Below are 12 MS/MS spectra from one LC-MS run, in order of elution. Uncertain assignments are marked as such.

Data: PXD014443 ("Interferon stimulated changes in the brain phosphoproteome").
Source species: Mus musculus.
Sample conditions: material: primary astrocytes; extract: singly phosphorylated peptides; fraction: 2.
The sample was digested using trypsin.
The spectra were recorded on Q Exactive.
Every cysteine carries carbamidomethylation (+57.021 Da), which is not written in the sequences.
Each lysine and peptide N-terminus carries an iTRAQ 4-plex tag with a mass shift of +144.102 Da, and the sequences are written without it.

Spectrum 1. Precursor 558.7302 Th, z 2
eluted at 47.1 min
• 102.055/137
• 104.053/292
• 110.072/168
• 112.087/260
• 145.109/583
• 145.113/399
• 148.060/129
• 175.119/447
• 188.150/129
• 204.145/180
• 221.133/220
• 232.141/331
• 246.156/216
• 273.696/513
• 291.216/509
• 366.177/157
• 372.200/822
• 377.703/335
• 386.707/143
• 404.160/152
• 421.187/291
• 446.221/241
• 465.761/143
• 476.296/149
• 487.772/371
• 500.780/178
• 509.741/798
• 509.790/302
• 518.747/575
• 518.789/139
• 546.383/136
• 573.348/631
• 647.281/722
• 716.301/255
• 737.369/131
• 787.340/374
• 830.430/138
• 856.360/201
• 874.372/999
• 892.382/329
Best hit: SAS(+79.97)PERMD
Est. probability: 99%
Elemental formula: C38[13C]3H70N12[15N]O19PS | Precursor error: +1.6 ppm | Protein match: Serine/arginine-rich splicing factor 7 (Srsf7, Q8BL97) | Position in protein: 260-267 | Neutral mass: 1115.446 Da
Matched peaks: y3 at 421.187, y5 at 647.281, b1 at 232.141, y3-NH3 at 404.160, y6-H3PO4 at 716.301, y7-H3PO4 at 787.340, b3-H3PO4 at 372.200, b6-H3PO4 2+ at 377.703, a1 at 204.145, parent-H3PO4 2+ at 509.741, Imm-E at 102.055, Imm-M at 104.053, Imm-R-NH3 at 112.087, intact tag at 145.109

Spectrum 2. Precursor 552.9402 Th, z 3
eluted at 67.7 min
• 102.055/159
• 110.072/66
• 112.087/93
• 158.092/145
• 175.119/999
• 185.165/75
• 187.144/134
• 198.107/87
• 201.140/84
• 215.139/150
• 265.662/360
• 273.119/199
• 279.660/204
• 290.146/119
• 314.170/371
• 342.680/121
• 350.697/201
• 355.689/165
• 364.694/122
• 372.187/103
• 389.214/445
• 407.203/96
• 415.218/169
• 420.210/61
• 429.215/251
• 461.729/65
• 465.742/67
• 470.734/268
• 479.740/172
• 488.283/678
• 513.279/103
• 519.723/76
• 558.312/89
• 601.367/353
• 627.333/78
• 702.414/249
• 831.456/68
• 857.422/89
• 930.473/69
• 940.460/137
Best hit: RQES(+79.97)TETLVVDR
Est. probability: 95%
Elemental formula: C62[13C]3H114N20[15N]O27P | Precursor error: -0.8 ppm | Protein match: TRAF3-interacting protein 1 (Traf3ip1, Q149C2) | Position in protein: 406-417 | Neutral mass: 1655.799 Da
Matched peaks: y1 at 175.119, y2 at 290.146, y3 at 389.214, y4 at 488.283, y5 at 601.367, y6 at 702.414, y7 at 831.456, b2 2+ at 215.139, b3 at 558.312, b3 2+ at 279.660, y1-NH3 at 158.092, y2-NH3 at 273.119, y3-NH3 at 372.187, b4-H3PO4 at 627.333, b4-H3PO4 2+ at 314.170, b5-H3PO4 2+ at 364.694, b6-H3PO4 at 857.422, b6-H3PO4 2+ at 429.215, b7-H3PO4 2+ at 479.740, b7-H2O 2+ at 519.723, Imm-E at 102.055, Imm-R-NH3 at 112.087

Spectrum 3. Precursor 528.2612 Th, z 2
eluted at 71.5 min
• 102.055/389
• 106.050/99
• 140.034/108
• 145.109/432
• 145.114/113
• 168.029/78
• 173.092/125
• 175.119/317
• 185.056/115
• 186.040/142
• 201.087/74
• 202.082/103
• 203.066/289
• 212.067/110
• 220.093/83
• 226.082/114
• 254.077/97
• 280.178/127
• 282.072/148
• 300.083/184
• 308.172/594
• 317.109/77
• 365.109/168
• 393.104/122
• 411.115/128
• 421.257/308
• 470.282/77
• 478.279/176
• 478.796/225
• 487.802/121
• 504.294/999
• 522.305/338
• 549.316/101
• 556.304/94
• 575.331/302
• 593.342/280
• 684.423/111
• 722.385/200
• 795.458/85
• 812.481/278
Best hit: YLTAENNS
Est. probability: 99%
Elemental formula: C42[13C]3H70N11[15N]O17 | Precursor error: +2.4 ppm | Protein match: Xylosyl- and glucuronyltransferase LARGE1 (Large1, Q9Z1M7) | Position in protein: 749-756 | Neutral mass: 1054.508 Da
Matched peaks: y1 at 106.050, y2 at 220.093, b1 at 308.172, b2 at 421.257, b3 at 522.305, b4 at 593.342, b5 at 722.385, y2-H2O at 202.082, y2-NH3 at 203.066, y3-NH3 at 317.109, b3-H2O at 504.294, b4-H2O at 575.331, a1 at 280.178, int TA at 173.092, int AE at 201.087, Imm-E at 102.055, intact tag at 145.109

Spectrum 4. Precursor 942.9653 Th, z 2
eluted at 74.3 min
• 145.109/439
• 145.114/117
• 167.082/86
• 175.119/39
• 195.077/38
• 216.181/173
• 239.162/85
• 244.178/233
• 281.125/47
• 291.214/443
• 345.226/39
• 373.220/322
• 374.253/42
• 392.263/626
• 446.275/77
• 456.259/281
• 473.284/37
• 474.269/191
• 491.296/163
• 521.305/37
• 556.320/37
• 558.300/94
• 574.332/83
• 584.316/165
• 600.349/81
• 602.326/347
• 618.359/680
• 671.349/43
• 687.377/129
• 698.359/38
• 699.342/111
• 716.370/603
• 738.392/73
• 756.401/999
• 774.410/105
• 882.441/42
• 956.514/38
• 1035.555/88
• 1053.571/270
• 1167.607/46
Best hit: VETQNPSLSS(+79.97)PETK
Est. probability: 95%
Elemental formula: C71[13C]6H130N19[15N]2O31P | Precursor error: +2.1 ppm | Protein match: A-kinase anchor protein 13 (Akap13, E9Q394) | Position in protein: 1244-1257 | Neutral mass: 1883.916 Da
Matched peaks: y1 at 291.214, y2 at 392.263, y3 at 521.305, y4 at 618.359, b1 at 244.178, b2 at 373.220, b3 at 474.269, b4 at 602.326, b5 at 716.370, y2-H2O at 374.253, y4-H2O at 600.349, y5-H3PO4 at 687.377, y6-H3PO4 at 774.410, b3-H2O at 456.259, b4-H2O at 584.316, b5-H2O at 698.359, b5-NH3 at 699.342, b7-H2O at 882.441, a1 at 216.181, a2 at 345.226, a3 at 446.275, a4 at 574.332, intact tag at 145.109

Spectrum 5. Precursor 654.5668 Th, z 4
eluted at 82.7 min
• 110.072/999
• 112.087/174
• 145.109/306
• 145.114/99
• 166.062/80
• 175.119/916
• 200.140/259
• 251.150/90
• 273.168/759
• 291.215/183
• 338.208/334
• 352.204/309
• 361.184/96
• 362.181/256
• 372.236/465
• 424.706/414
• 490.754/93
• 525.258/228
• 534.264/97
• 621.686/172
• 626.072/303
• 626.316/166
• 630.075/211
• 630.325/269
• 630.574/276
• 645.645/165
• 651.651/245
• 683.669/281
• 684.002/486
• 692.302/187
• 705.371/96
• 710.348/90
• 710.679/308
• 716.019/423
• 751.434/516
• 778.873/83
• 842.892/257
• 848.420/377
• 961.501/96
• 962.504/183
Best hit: QVPPHIELSRS(+79.97)PSDRMAEGER
Est. probability: 55%
Close rivals: QVPPHIELS(+79.97)RSPSDRMAEGER, probability 20%; QVPPHIELSRSPS(+79.97)DRMAEGER, probability 15%
Protein match: PALM2-AKAP2 fusion protein (Pakap, O54931) | Position in protein: 306-326 | Neutral mass: 2614.238 Da
Matched peaks, taking the likeliest candidate: y1 at 175.119, y3 at 361.184, y6 at 692.302, y7 2+ at 424.706, b1 at 273.168, b2 at 372.236, b5 2+ at 352.204, parent-H3PO4 4+ at 630.075, int HI at 251.150, Imm-H at 110.072, Imm-R-NH3 at 112.087, intact tag at 145.109, parent-H3PO4 4+ 13C at 630.325, parent-H3PO4 4+ 13C2 at 630.574

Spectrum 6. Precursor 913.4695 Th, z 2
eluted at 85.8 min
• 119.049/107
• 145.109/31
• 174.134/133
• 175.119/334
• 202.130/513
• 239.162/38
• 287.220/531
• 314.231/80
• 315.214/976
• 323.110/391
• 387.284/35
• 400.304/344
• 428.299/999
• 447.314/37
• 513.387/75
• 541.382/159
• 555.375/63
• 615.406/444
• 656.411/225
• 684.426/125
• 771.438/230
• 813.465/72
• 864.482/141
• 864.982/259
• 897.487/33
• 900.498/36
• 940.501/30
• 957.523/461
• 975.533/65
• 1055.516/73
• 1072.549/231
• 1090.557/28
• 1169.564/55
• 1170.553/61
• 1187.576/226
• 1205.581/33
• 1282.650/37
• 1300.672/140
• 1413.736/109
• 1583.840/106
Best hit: GILLDDGSES(+79.97)PAKR
Est. probability: 98%
Elemental formula: C69[13C]6H129N20[15N]2O28P | Precursor error: +1.0 ppm | Protein match: Retinoblastoma-like protein 2 (Rbl2, Q64700) | Position in protein: 1099-1112 | Neutral mass: 1824.924 Da
Matched peaks: y1 at 175.119, y2 at 447.314, y4 at 615.406, b1 at 202.130, b2 at 315.214, b3 at 428.299, b4 at 541.382, b5 at 656.411, b6 at 771.438, y5-H3PO4 at 684.426, y6-H3PO4 at 813.465, y7-H3PO4 at 900.498, y8-H3PO4 at 957.523, y9-H3PO4 at 1072.549, y10-H3PO4 at 1187.576, y11-H3PO4 at 1300.672, y12-H3PO4 at 1413.736, b8-H2O at 897.487, a1 at 174.134, a2 at 287.220, a3 at 400.304, a4 at 513.387, parent-H3PO4 2+ at 864.482, intact tag at 145.109, parent-H3PO4 2+ 13C at 864.982

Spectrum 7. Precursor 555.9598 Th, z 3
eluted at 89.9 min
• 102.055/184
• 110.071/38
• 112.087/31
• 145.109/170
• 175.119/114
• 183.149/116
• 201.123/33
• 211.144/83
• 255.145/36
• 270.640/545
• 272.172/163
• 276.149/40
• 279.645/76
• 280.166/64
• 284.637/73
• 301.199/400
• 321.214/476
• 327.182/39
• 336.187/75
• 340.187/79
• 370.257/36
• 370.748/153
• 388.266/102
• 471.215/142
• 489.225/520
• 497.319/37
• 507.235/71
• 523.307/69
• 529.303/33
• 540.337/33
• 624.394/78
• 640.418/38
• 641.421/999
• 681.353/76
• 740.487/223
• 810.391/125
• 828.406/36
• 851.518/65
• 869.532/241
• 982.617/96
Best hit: MGSS(+79.97)PLEVPKPR
Est. probability: 75%
Close rivals: MGS(+79.97)SPLEVPKPR, probability 25%
Protein match: Phosphatidylinositol-3,5-bisphosphate 3-phosphatase MTMR14 (Mtmr14, Q8VEL2) | Position in protein: 525-536 | Neutral mass: 1664.858 Da
Matched peaks, taking the likeliest candidate: y1 at 175.119, y2 at 272.172, y4 at 641.421, y4 2+ at 321.214, y5 at 740.487, y5 2+ at 370.748, y6 at 869.532, y7 at 982.617, y8 2+ at 540.337, b1 at 276.149, y2-NH3 at 255.145, y4-NH3 at 624.394, y6-H2O at 851.518, b4-H3PO4 at 489.225, b7-H3PO4 at 828.406, int PL-CO at 183.149, int PL at 211.144, int PLE at 340.187, int PK at 370.257, Imm-E at 102.055, Imm-R-NH3 at 112.087, intact tag at 145.109

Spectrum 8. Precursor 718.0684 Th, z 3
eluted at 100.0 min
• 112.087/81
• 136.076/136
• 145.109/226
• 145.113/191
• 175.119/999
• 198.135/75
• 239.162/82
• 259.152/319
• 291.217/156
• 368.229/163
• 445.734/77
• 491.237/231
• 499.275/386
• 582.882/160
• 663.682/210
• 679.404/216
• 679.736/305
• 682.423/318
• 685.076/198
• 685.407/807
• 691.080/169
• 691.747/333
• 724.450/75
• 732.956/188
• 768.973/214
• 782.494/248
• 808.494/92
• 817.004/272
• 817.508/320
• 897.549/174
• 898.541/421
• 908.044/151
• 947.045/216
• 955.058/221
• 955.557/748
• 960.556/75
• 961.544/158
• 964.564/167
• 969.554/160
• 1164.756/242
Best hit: NYS(+79.97)VGSRPLKPLSPLR
Est. probability: 90%
Elemental formula: C88[13C]6H159N26[15N]2O27P | Precursor error: +1.1 ppm | Protein match: 6-phosphofructo-2-kinase/fructose-2,6-bisphosphatase 2 (Pfkfb2, P70265) | Position in protein: 484-499 | Neutral mass: 2151.183 Da
Matched peaks: y1 at 175.119, y6 at 682.423, y9 at 1164.756, y9 2+ at 582.882, y12 2+ at 732.956, y13 2+ at 782.494, b1 at 259.152, y3-NH3 at 368.229, y12-NH3 2+ at 724.450, y14-H3PO4 2+ at 817.004, y15-H3PO4 2+ at 898.541, b3-H3PO4 at 491.237, b7-H3PO4 2+ at 445.734, parent-H3PO4 3+ at 685.407, Imm-R-NH3 at 112.087, Imm-Y at 136.076, intact tag at 145.109, y14-H3PO4 2+ 13C at 817.508

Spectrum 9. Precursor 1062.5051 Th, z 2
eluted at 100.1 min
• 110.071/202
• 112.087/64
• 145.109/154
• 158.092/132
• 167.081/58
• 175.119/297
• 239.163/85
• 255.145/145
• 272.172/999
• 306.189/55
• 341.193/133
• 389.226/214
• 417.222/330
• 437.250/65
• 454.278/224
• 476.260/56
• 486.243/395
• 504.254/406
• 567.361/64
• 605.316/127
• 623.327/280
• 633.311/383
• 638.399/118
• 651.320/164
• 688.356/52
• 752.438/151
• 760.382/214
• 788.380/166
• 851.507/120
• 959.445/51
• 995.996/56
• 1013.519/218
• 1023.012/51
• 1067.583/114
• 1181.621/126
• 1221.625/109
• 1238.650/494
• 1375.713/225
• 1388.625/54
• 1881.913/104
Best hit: SGQSFHGNSEVNAILS(+79.97)PR
Est. probability: 99%
Elemental formula: C84[13C]3H139N27[15N]O32P | Precursor error: +1.8 ppm | Protein match: Pumilio homolog 2 (Pum2, Q80U58) | Position in protein: 67-84 | Neutral mass: 2122.996 Da
Matched peaks: y1 at 175.119, y2 at 272.172, b3 at 417.222, b4 at 504.254, b5 at 651.320, b6 at 788.380, b8 at 959.445, b12 at 1388.625, y1-NH3 at 158.092, y2-NH3 at 255.145, y3-H3PO4 at 341.193, y4-H3PO4 at 454.278, y5-H3PO4 at 567.361, y6-H3PO4 at 638.399, y7-H3PO4 at 752.438, y8-H3PO4 at 851.507, y10-H3PO4 at 1067.583, y11-H3PO4 at 1181.621, y12-H3PO4 at 1238.650, y13-H3PO4 at 1375.713, y13-H3PO4 2+ at 688.356, b4-H2O at 486.243, b5-H2O at 633.311, a3 at 389.226, a4 at 476.260, a5 at 623.327, a6 at 760.382, parent-H3PO4 2+ at 1013.519, Imm-H at 110.071, Imm-R-NH3 at 112.087, intact tag at 145.109

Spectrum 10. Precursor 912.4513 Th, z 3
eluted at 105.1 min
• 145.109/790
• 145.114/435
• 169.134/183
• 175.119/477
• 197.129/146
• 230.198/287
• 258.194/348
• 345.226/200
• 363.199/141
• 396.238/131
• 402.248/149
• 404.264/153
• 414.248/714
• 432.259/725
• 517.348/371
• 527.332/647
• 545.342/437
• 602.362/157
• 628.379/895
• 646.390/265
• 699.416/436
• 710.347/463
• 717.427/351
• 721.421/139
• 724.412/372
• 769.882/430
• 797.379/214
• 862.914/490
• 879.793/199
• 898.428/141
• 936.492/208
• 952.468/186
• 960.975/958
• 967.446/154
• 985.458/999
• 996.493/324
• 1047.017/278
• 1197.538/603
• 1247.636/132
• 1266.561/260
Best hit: LSSLTAPVGEKS(+79.97)PDSTSPSYSTR
Est. probability: 99%
Elemental formula: C108[13C]6H188N29[15N]2O44P | Precursor error: +0.5 ppm | Protein match: Trafficking protein particle complex subunit 12 (Trappc12, Q8K2L8) | Position in protein: 298-320 | Neutral mass: 2734.332 Da
Matched peaks: y1 at 175.119, y3 at 363.199, y6 at 710.347, y7 at 797.379, y8 at 898.428, y9 at 985.458, y11 at 1197.538, b1 at 258.194, b2 at 345.226, b3 at 432.259, b4 at 545.342, b5 at 646.390, b6 at 717.427, y9-H2O at 967.446, y12-H3PO4 at 1266.561, y13-H3PO4 2+ at 769.882, y15-H3PO4 2+ at 862.914, y18-H3PO4 2+ at 996.493, y19-H3PO4 2+ at 1047.017, b3-H2O at 414.248, b4-H2O at 527.332, b5-H2O at 628.379, b6-H2O at 699.416, b16-H2O 2+ at 960.975, a1 at 230.198, a3 at 404.264, a4 at 517.348, parent-H3PO4 3+ at 879.793, int PV-CO at 169.134, int PV at 197.129, int EK at 402.248, intact tag at 145.109

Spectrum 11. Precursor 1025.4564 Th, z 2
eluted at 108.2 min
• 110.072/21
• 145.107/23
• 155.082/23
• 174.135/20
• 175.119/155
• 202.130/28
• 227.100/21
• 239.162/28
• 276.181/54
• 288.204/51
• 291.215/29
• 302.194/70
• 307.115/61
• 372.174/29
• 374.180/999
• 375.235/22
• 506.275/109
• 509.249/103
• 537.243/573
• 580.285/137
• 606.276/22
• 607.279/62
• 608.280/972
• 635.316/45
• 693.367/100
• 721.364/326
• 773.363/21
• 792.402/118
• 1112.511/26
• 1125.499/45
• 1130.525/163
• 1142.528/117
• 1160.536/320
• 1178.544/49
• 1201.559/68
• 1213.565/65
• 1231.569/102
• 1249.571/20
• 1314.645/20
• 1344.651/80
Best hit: GGDYALAPGS(+79.97)QSSEMSLR
Est. probability: 40%
Close rivals: GGDYALAPGSQSS(+79.97)EMSLR, probability 35%; GGDYALAPGSQS(+79.97)SEMSLR, probability 25%
Neutral mass: 2048.898 Da
Matched peaks, taking the likeliest candidate: y1 at 175.119, y2 at 288.204, y3 at 375.235, y4 at 506.275, y5 at 635.316, b1 at 202.130, b3 at 374.180, b4 at 537.243, b5 at 608.280, b6 at 721.364, b7 at 792.402, y11-H3PO4 at 1160.536, y12-H3PO4 at 1231.569, y13-H3PO4 at 1344.651, a1 at 174.135, a4 at 509.249, a5 at 580.285, a6 at 693.367, int PG at 155.082

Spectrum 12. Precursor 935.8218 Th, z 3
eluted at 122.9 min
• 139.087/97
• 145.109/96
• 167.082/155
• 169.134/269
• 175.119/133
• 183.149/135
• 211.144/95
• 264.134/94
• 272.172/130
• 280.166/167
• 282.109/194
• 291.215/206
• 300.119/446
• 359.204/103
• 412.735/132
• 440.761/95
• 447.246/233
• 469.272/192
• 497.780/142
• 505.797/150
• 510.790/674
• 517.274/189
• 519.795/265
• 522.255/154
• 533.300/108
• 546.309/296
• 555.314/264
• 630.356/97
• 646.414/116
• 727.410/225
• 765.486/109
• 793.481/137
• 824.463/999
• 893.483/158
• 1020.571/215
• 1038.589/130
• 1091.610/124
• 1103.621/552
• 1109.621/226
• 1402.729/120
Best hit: KTQFSGTAPVPSDPLS(+79.97)PPLSASPR
Est. probability: 99%
Elemental formula: C116[13C]6H198N31[15N]2O40P | Precursor error: +2.9 ppm | Protein match: Neuronal PAS domain-containing protein 3 (Npas3, Q9QZQ0) | Position in protein: 732-755 | Neutral mass: 2804.444 Da
Matched peaks: y1 at 175.119, y2 at 272.172, y3 at 359.204, y5 at 517.274, y6 at 630.356, y7 at 727.410, y8 at 824.463, y8 2+ at 412.735, b3 at 646.414, b4 at 793.481, b5 2+ at 440.761, b6 2+ at 469.272, b7 at 1038.589, b7 2+ at 519.795, b8 at 1109.621, b8 2+ at 555.314, y9-H3PO4 at 893.483, y9-H3PO4 2+ at 447.246, y11-H3PO4 at 1103.621, y14-H3PO4 at 1402.729, b7-H2O at 1020.571, b7-H2O 2+ at 510.790, b8-H2O at 1091.610, b8-H2O 2+ at 546.309, a4 at 765.486, int PL-CO at 183.149, int PL at 211.144, int PSD-H2O at 282.109, int PSD at 300.119, intact tag at 145.109